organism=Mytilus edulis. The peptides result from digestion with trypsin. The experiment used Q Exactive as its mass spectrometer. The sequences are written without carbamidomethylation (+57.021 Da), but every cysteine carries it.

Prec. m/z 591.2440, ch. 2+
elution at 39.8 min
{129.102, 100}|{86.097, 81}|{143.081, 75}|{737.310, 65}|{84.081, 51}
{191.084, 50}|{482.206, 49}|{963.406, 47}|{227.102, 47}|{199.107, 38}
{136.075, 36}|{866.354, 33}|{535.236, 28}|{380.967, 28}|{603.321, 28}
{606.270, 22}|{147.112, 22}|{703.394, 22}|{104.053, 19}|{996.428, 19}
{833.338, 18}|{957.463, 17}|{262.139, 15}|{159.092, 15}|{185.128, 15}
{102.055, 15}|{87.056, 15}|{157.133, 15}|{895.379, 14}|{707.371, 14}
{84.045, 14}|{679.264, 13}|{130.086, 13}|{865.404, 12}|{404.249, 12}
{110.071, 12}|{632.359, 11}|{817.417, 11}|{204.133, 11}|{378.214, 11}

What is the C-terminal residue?
K, that is, lysine.

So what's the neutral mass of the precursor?
Result 1180.473 Da; calc: (m/z − 1.00728) × 2.

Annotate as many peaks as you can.
y1 +K = 147.112, y2 +D = 262.139, y5 +SGE = 535.236, y6 +A = 606.270, y7 +M = 737.310, y8 +E = 866.354, y9 +P = 963.406, y9^2+ = 482.206, y1-H2O = 129.102, y1-NH3 = 130.086, a2 = 191.084, immonium E-H2O = 84.045, immonium K-NH3 = 84.081, immonium E = 102.055, immonium M = 104.053

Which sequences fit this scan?
SMPEMASGEDK (99%)

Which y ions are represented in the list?
y1, y2, y5, y6, y7, y8 and y9.

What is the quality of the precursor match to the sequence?
Expected m/z 591.2443; deviation -0.5 ppm.

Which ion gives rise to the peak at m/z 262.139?
Peak m/z 262.139 -> y2: the last 2 residues (DK), charge 1+.